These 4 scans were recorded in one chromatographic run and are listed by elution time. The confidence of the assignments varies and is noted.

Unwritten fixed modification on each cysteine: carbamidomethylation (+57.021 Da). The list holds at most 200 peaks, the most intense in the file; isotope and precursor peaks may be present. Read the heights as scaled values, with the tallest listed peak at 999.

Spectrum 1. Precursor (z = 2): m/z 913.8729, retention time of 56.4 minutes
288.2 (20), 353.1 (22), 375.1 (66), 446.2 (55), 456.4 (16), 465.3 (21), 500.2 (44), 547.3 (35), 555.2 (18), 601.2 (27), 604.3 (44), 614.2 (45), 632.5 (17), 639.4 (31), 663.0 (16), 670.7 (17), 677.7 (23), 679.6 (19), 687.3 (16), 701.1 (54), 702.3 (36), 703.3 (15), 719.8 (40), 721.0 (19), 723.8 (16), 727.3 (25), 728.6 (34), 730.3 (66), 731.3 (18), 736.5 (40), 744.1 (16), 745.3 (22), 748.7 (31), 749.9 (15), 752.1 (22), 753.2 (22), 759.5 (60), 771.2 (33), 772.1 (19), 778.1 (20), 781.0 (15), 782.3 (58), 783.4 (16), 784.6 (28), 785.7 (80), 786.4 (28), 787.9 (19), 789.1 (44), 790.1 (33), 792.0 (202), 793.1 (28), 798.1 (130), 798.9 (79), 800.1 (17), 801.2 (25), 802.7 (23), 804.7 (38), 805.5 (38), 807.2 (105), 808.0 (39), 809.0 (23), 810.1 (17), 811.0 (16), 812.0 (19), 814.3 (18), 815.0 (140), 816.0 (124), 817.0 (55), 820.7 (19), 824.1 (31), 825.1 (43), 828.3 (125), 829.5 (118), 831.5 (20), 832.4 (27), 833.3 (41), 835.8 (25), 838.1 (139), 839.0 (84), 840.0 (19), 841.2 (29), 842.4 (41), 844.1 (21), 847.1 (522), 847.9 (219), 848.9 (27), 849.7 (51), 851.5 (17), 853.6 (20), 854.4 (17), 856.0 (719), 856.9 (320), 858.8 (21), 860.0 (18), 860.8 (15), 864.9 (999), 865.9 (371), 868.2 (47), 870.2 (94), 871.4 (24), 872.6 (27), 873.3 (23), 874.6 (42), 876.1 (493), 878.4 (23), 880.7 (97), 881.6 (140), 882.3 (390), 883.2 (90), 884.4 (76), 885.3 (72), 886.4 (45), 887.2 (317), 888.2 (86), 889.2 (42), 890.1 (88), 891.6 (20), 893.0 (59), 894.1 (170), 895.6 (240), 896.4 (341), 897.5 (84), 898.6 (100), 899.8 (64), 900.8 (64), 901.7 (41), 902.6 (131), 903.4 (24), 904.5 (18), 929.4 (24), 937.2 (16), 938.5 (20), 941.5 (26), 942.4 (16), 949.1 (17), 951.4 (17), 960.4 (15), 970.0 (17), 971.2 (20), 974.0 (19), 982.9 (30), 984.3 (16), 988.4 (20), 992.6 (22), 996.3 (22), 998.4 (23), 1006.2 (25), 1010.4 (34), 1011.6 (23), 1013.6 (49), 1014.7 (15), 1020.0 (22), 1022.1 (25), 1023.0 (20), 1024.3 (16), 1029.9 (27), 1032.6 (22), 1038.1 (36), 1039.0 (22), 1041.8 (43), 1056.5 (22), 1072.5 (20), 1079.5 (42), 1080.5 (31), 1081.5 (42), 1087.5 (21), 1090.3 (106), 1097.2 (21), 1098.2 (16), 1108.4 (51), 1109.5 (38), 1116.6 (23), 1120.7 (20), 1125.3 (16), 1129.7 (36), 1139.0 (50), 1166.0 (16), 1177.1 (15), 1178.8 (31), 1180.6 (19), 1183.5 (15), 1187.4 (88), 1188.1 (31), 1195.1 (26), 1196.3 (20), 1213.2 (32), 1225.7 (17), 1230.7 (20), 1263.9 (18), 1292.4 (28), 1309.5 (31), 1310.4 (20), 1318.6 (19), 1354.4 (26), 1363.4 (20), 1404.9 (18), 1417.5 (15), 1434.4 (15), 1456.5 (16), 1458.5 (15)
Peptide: EQLM[+15.9949]NSS[+79.9663]LGS[+79.9663]GTASLR
Estimated probability: 95%
Calculated mass: 1825.7319 Da
Error: -0.3 ppm
Order not fixed by the main ion series: E1-Q2, L3-M4, N5-S6, S10-G11, L15-R16
Identified fragments: y(2) at 288.2, b(3)-H2O at 353.1, y(3) at 375.1, y(4) at 446.2, b(4)-H2O at 500.2, y(5) at 547.3, y(8)-H3PO4 at 730.3, y(8)-H3PO4 M+1 at 731.3, y(7) at 771.2, y(7) M+1 at 772.1, y(14) 2+ at 785.7, y(8) at 828.3, precursor-H3PO4 2+ at 864.9, y(9) at 941.5, y(9) M+1 at 942.4, y(10)-H3PO4 at 1010.4, y(10)-H3PO4 M+1 at 1011.6, b(9) at 1056.5, y(10)-H2O at 1090.3, y(10) at 1108.4, y(10) M+1 at 1109.5, y(12) at 1309.5, y(12) M+1 at 1310.4, b(13)-H3PO4 at 1354.4

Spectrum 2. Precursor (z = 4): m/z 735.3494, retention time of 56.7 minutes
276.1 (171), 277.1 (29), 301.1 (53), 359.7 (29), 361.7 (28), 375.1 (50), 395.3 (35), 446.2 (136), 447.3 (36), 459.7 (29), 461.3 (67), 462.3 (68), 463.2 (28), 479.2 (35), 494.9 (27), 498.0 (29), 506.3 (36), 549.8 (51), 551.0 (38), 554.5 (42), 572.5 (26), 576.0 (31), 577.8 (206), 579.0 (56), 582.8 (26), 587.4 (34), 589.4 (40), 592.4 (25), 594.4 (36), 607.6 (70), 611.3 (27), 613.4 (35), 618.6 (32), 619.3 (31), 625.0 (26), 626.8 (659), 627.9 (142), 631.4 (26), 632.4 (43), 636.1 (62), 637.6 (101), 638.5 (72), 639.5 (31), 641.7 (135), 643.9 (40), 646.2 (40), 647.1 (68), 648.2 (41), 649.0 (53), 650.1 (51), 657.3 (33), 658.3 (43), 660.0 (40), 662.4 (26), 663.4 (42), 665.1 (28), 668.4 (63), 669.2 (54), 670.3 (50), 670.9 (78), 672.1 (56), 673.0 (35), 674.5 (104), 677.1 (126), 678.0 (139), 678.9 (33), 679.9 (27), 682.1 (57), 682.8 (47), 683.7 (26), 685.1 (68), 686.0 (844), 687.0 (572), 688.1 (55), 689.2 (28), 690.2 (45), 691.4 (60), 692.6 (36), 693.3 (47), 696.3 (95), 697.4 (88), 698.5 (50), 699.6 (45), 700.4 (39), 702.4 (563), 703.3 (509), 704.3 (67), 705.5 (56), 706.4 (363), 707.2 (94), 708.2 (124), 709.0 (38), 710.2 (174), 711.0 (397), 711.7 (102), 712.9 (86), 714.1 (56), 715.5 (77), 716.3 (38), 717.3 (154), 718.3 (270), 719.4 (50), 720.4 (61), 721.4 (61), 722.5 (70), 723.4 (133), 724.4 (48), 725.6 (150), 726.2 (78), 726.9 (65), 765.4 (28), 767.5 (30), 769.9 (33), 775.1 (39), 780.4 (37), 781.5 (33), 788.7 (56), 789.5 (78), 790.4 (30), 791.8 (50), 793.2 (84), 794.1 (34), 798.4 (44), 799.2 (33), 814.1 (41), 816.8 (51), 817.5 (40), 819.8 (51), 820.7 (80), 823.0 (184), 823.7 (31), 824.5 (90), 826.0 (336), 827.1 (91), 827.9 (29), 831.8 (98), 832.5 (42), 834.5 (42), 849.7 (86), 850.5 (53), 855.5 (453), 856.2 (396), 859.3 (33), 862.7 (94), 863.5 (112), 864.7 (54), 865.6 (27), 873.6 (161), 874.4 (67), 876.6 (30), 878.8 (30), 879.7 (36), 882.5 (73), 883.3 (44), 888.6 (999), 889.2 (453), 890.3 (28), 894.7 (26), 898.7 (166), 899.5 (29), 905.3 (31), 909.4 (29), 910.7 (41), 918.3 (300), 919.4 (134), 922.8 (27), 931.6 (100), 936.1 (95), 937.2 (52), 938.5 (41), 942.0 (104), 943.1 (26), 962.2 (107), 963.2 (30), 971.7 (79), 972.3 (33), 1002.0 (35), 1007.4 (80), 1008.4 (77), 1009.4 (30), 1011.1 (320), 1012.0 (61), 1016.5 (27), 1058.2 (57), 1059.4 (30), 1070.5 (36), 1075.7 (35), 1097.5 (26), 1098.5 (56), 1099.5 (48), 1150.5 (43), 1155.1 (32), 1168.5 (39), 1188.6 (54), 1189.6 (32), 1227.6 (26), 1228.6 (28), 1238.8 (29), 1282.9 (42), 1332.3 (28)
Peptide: APAPAAPAAAEPQAEAPAAAASS[+79.9663]EQSVAVKE
Estimated probability: 35%
Other contenders: APAPAAPAAAEPQAEAPAAAASSEQS[+79.9663]VAVKE - 30%; APAPAAPAAAEPQAEAPAAAAS[+79.9663]SEQSVAVKE - 25%
Identified fragments for the first candidate: y(2) at 276.1, y(3) at 375.1, y(4) at 446.2, y(4) M+1 at 447.3, b(6) at 479.2, y(6) at 632.4, b(16) 2+ at 708.2, precursor-H3PO4 4+ at 711.0, b(9) at 718.3, b(9) M+1 at 719.4, y(17) 2+ or b(20) 2+ at 862.7, y(8) at 889.2, y(8) M+1 at 890.3, b(21) 2+ or y(18) 2+ at 898.7, b(11) at 918.3, b(11) M+1 at 919.4, b(22) 2+ at 942.0, y(19) 2+ or y(20)-H3PO4 2+ at 962.2, y(20) 2+ at 1011.1

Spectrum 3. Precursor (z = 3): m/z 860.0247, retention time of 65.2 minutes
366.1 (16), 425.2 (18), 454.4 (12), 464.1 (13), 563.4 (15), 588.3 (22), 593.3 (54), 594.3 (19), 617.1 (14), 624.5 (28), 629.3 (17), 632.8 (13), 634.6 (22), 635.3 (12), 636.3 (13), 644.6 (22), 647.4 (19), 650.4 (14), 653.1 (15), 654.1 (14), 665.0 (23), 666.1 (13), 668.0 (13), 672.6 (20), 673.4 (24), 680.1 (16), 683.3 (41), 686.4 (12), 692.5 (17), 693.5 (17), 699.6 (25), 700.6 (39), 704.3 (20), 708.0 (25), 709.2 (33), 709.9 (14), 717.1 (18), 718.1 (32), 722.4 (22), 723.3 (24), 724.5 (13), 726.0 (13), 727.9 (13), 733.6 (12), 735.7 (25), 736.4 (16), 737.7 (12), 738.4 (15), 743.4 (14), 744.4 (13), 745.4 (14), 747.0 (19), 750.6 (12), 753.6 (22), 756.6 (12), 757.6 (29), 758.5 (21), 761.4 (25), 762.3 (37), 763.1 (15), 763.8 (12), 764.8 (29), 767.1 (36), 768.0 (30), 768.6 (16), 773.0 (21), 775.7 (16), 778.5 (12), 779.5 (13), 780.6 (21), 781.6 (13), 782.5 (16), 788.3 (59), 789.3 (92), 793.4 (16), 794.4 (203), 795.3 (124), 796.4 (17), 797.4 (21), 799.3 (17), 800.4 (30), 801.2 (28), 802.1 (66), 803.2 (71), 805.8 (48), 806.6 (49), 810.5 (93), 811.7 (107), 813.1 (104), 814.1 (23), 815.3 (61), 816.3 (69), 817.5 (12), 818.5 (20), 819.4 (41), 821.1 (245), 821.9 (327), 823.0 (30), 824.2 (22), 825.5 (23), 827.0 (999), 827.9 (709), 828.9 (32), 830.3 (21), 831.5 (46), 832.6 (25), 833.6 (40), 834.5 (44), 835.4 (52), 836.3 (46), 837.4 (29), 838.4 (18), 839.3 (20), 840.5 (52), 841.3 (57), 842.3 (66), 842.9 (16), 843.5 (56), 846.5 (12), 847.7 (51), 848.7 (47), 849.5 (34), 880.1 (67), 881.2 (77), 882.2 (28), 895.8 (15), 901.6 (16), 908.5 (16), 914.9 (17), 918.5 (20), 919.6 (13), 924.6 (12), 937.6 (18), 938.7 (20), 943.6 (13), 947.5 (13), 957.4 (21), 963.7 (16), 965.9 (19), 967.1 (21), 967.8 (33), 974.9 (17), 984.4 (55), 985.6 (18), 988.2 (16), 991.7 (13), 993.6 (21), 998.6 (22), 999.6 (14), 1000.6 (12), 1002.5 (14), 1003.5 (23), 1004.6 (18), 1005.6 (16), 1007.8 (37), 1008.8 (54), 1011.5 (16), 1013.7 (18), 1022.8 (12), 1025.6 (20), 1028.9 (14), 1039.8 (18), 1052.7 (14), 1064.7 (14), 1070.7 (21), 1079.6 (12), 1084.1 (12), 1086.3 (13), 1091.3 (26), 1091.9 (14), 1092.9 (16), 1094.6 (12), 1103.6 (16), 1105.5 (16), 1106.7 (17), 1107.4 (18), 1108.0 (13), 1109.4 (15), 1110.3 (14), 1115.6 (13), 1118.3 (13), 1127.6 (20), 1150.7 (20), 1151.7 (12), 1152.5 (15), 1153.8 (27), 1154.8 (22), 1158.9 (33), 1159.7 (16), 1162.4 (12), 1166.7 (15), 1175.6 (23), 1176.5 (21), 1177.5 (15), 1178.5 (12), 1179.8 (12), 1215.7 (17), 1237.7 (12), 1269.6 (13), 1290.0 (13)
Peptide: RDS[+79.9663]LTS[+79.9663]PEDELGAEVGDEAGDKK
Estimated probability: 65%
Other contenders: RDSLT[+79.9663]S[+79.9663]PEDELGAEVGDEAGDKK - 25%; RDS[+79.9663]LT[+79.9663]SPEDELGAEVGDEAGDKK - 10%
Identified fragments for the first candidate: y(7) at 762.3, b(22) 3+ at 811.7, b(14)-H2O 2+ at 821.9, precursor-H3PO4 3+ at 827.0, y(12) at 1175.6, y(12) M+1 at 1176.5

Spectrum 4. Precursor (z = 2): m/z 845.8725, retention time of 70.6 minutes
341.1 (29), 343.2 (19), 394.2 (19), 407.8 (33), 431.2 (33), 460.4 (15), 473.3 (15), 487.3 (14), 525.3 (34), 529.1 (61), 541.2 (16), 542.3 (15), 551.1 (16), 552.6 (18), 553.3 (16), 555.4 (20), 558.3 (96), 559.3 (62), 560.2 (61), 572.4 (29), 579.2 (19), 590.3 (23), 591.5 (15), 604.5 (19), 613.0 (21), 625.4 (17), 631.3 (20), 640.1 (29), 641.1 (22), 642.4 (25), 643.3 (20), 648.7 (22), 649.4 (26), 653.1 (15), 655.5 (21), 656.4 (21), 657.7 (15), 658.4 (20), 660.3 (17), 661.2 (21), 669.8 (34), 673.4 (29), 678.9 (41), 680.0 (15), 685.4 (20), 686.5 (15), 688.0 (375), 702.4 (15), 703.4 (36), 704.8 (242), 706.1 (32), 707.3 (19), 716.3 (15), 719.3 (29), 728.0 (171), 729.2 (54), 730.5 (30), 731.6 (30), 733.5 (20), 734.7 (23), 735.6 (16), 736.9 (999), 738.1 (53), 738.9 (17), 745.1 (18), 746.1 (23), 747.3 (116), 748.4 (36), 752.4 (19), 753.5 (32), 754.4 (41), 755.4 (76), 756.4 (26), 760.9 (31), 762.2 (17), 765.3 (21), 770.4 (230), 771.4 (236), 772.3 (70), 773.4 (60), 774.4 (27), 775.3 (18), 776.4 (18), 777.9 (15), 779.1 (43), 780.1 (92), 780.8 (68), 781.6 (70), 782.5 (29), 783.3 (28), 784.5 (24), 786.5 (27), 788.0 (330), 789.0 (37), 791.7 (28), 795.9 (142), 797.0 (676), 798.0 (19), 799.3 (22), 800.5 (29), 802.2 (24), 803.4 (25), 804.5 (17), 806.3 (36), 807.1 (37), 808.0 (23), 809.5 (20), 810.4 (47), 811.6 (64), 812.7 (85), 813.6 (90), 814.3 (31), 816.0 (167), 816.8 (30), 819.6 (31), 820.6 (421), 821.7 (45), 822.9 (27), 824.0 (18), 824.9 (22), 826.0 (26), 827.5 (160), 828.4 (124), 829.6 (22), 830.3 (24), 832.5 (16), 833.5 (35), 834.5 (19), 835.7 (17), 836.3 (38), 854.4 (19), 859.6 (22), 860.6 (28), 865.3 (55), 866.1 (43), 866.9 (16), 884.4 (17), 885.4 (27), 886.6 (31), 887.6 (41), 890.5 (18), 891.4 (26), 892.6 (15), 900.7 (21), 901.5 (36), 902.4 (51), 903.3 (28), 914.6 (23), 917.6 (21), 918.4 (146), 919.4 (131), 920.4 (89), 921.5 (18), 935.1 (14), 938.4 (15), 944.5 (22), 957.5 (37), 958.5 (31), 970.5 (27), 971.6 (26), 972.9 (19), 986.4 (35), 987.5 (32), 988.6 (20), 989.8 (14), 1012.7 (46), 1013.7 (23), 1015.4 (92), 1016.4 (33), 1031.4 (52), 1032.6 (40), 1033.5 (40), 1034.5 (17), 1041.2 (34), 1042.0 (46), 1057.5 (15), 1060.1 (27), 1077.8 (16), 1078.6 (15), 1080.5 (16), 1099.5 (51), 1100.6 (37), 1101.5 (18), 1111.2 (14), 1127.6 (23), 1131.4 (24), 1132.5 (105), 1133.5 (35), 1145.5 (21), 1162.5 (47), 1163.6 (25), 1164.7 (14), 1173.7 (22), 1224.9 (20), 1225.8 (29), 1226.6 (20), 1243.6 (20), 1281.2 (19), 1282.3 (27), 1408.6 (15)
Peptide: MSPNETLFLES[+79.9663]TNK
Estimated probability: 70%
Other contenders: MSPNETLFLEST[+79.9663]NK - 30%
Identified fragments for the first candidate: y(4)-H3PO4 at 431.2, y(4) at 529.1, y(6)-H3PO4 at 673.4, y(12)-H3PO4 2+ at 688.0, y(12)-H2O 2+ at 728.0, y(12) 2+ at 736.9, b(7)-H2O at 755.4, y(6) at 771.4, y(6) M+1 at 772.3, precursor-H3PO4 2+ at 797.0, y(7)-H3PO4 at 820.6, y(7)-H3PO4 M+1 at 821.7, b(8)-H2O at 902.4, y(7) at 918.4, b(9)-H2O at 1015.4, y(8) at 1031.4, y(8) M+1 at 1032.6, y(9) at 1132.5, y(9) M+1 at 1133.5, b(10)-NH3 at 1145.5, b(10) at 1162.5

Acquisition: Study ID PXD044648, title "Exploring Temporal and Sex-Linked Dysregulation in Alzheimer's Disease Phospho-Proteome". Sample species: Mus musculus. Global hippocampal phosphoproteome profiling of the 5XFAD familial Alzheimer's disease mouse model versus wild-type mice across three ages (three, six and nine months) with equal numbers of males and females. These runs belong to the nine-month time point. Cleaved with trypsin. Acquisition: CID on LTQ Orbitrap Elite. Fragment tolerance: 0.5 m/z.